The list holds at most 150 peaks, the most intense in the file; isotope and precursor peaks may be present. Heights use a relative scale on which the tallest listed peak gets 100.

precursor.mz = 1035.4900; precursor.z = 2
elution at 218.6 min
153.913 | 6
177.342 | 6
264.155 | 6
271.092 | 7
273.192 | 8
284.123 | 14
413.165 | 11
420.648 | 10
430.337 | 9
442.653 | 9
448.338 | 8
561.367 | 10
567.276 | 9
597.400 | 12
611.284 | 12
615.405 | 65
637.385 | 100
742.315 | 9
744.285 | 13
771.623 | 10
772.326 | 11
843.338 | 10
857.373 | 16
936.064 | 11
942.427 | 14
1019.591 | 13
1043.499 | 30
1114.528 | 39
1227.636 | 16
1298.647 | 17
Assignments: y5 (611.28) | y6 (742.32) | y8 (942.43) | y9 (1043.50) | y10 (1114.53) | y12 (1298.65) | b7 (772.33) | b8 (843.34) | internal PAD (284.12) | internal PADE (413.17)
Shortlist:
#1 VPADEMEALATSLMGMFEK 0.90
Molecular formula: C89H144N20O30S3; Calculated mass: 2068.9519 Da; Error: +6.5 ppm; Source protein: Rab GDP dissociation inhibitor (gdi-1, Q2V4S2)

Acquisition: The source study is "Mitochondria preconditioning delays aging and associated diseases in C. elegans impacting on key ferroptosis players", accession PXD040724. The sample was prepared from Caenorhabditis elegans. The study asks whether mild iron depletion, through frataxin silencing or the iron chelator bipyridine, protects C. elegans against hypoxia-, age- and proteotoxicity-induced neuromuscular decline, possibly by counteracting ferroptosis. Proteomics of worm lysates was used to examine the mechanism. Conditions of this sample: material: whole worms; extract: tryptic digest of worm lysate. Enzyme used for proteolysis: trypsin. The instrument used was Q Exactive.